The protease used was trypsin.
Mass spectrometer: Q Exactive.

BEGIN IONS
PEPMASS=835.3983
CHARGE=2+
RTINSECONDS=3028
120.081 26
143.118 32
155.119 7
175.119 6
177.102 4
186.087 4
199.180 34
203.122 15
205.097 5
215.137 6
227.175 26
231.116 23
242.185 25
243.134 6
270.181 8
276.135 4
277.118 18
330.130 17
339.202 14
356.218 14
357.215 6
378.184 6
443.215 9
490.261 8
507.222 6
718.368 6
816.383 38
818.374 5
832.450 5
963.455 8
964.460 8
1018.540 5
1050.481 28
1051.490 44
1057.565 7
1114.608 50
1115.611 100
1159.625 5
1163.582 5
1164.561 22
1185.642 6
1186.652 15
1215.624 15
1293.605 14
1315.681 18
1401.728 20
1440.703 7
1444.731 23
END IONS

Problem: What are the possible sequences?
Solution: VMFEISFPNEETAR, 99%

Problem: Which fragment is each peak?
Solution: y7 (816.38) | y9 (1050.48) | imm(F) (120.08) | b2 (231.12) | a2 (203.12) | y8 iso1 (964.46) | y8 (963.46) | y1 (175.12) | b4 (507.22) | b3 (378.18) | y10 (1163.58)
Looks chimeric with: IIEEAPSVLLDDVTR (2+), giving b2 (227.18) | b3 (356.22) | y4 (490.26) | y6 (718.37) | y10 (1114.61) | y11 (1185.64)